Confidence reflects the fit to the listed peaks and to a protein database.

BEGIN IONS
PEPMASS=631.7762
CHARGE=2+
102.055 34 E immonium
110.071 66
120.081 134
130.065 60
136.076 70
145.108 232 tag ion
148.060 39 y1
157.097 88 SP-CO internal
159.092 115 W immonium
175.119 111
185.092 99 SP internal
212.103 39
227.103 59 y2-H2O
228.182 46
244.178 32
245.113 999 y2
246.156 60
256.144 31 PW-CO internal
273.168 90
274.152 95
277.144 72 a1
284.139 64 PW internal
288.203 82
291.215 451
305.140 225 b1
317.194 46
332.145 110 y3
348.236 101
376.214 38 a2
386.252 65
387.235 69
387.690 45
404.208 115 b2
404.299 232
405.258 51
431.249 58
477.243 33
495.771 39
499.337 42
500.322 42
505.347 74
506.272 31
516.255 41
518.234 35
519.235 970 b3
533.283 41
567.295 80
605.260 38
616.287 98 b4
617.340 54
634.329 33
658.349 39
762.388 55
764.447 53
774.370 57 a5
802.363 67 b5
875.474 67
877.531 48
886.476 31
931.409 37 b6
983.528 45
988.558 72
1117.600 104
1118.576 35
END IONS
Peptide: [iTRAQ4plex]-C[Carbamidomethyl]VDPWESPE
Reliability: 99%
Modified residues: an iTRAQ 4-plex tag on the N-terminus and carbamidomethylation on C1 | Calculated mass: 1261.5407 Da | Mass error: -2.2 ppm | Bond coverage: 8 of 8 | Protein match: WAP four-disulfide core domain protein 15B (Wfdc15b, Q9JHY4) | Position in protein: 72-80 | Species: Mus musculus | Residues whose order the peaks leave open: none

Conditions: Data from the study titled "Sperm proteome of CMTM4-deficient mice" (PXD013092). The analysed material came from Mus musculus. The sample: material: sperm; itraq mix: Cmtm4 knockout and wild type. Peptides were produced with trypsin as the protease. Instrument | Q Exactive.